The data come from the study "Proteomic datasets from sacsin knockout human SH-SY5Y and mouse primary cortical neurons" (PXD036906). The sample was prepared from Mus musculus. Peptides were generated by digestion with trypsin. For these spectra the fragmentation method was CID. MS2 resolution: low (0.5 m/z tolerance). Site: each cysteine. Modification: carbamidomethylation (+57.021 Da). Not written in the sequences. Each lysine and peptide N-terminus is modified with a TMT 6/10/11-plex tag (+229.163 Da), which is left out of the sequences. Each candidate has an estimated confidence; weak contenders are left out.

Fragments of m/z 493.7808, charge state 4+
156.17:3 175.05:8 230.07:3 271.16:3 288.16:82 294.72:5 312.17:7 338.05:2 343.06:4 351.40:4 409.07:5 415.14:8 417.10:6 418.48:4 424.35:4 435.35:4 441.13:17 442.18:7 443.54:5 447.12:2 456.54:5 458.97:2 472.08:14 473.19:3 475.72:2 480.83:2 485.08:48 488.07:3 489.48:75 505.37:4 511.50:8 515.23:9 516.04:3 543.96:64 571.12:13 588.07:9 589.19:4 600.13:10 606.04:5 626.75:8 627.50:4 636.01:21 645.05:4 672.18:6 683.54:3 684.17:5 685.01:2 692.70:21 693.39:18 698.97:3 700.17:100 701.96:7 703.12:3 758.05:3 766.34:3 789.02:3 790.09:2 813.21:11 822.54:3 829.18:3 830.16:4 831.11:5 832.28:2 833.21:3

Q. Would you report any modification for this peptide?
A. No, nothing to report.

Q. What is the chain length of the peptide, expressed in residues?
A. It contains 13 residues.

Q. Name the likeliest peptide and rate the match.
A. {"KIEISGPSNFEHR": "very high, 99%"}

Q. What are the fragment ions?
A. [(175.05, "y1"), (312.17, "y2"), (441.13, "y3"), (588.07, "y4"), (443.54, "y7 2+"), (693.39, "y12 2+"), (700.17, "b2"), (415.14, "b3 2+"), (515.23, "b5 2+"), (543.96, "b6 2+"), (636.01, "b8 2+"), (692.70, "b9 2+"), (766.34, "b10 2+"), (600.13, "b12 3+"), (571.12, "y4-NH3"), (626.75, "b8-H2O 2+"), (472.08, "y8 2+ or b4 2+"), (489.48, "parent-H2O 4+"), (589.19, "y4 iso1")]